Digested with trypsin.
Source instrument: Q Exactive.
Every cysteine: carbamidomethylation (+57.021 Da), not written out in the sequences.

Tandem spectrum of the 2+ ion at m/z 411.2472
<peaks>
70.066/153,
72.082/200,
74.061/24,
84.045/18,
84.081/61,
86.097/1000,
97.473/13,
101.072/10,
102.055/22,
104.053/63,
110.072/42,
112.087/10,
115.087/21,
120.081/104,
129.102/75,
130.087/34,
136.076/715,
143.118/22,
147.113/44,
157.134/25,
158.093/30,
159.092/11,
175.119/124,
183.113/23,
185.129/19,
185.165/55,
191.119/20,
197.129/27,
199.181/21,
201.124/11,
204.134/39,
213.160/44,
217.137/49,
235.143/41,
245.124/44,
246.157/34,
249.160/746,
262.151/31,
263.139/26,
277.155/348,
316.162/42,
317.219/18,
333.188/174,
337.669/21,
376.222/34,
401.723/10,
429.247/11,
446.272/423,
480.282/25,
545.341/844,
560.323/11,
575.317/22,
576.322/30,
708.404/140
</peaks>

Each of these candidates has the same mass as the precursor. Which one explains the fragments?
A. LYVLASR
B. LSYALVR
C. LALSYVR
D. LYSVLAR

LYVLASR, listed as A. b and y ions matched: 8 for A, 3 for B, 3 for C and 5 for D.

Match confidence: 0.99
Fragment annotation: 72.082 -> Imm-V | 86.097 -> Imm-L/I | 112.087 -> Imm-R-NH3 | 136.076 -> Imm-Y | 157.134 -> int. LA-CO | 158.093 -> y1-NH3 | 175.119 -> y1 | 185.129 -> int. LA | 185.165 -> int. VL-CO | 213.160 -> int. VL | 235.143 -> int. YV-CO | 245.124 -> y2-NH3 | 249.160 -> a2 | 262.151 -> y2 | 263.139 -> int. YV | 277.155 -> b2 | 316.162 -> y3-NH3 | 333.188 -> y3 | 376.222 -> b3 | 429.247 -> y4-NH3 | 446.272 -> y4 | 545.341 -> y5 | 708.404 -> y6